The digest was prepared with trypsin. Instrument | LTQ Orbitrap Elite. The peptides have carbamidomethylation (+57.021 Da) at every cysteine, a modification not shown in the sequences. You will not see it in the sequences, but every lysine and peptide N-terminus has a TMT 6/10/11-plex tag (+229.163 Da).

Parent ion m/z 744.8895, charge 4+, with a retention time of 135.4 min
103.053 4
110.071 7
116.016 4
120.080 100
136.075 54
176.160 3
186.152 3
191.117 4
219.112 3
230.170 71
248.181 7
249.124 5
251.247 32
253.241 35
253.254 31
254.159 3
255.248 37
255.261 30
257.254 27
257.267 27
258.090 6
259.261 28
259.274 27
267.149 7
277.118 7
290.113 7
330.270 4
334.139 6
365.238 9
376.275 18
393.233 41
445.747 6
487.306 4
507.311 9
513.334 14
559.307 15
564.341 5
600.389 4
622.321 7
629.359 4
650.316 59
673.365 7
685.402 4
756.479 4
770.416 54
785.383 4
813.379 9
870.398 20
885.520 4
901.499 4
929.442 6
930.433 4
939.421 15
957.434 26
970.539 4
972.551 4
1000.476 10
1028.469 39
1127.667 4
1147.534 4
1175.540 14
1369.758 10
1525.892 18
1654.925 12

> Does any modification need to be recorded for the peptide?
No reportable modification.

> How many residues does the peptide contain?
19 residues.

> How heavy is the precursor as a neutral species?
With 1.00728 as the proton mass, (m/z − 1.00728) × 4 = 2975.529 Da.

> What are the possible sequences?
YPCYGSAFFEGVIEKPCHK (high)

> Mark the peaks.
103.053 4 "none"
110.071 7 "imm H"
116.016 4 "none"
120.080 100 "imm F"
136.075 54 "imm Y"
176.160 3 "none"
186.152 3 "none"
191.117 4 "internal AF-CO"
219.112 3 "internal AF"
230.170 71 "cleaved tag"
248.181 7 "none"
249.124 5 "internal FE-CO"
251.247 32 "none"
253.241 35 "none"
253.254 31 "none"
254.159 3 "none"
255.248 37 "none"
255.261 30 "none"
257.254 27 "none"
257.267 27 "none"
258.090 6 "internal PC"
259.261 28 "none"
259.274 27 "none"
267.149 7 "none"
277.118 7 "internal FE"
290.113 7 "none"
330.270 4 "none"
334.139 6 "internal FEG"
365.238 9 "a1"
376.275 18 "y1"
393.233 41 "b1"
445.747 6 "none"
487.306 4 "internal EK"
507.311 9 "none"
513.334 14 "y2"
559.307 15 "none"
564.341 5 "y5++"
600.389 4 "internal IEK"
622.321 7 "a3"
629.359 4 "none"
650.316 59 "b3"
673.365 7 "y3"
685.402 4 "y7++"
756.479 4 "none"
770.416 54 "y4"
785.383 4 "a4"
813.379 9 "b4"
870.398 20 "b5"
885.520 4 "none"
901.499 4 "y11++"
929.442 6 "a6"
930.433 4 "none"
939.421 15 "b6-H2O"
957.434 26 "b6"
970.539 4 "none"
972.551 4 "none"
1000.476 10 "a7"
1028.469 39 "b7"
1127.667 4 "y5"
1147.534 4 "none"
1175.540 14 "b8"
1369.758 10 "none"
1525.892 18 "y9"
1654.925 12 "y10"

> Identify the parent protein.
FERM domain-containing protein 8 (MGAL_10B063663, A0A8B6E5T3), residues 272 to 290.

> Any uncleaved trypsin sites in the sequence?
No, none.

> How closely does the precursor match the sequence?
m/z (calc) = 744.8893; error = +0.2 ppm.

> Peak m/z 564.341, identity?
For m/z 564.341, the assignment is y5++: the last 5 residues (KPCHK), charge 2+.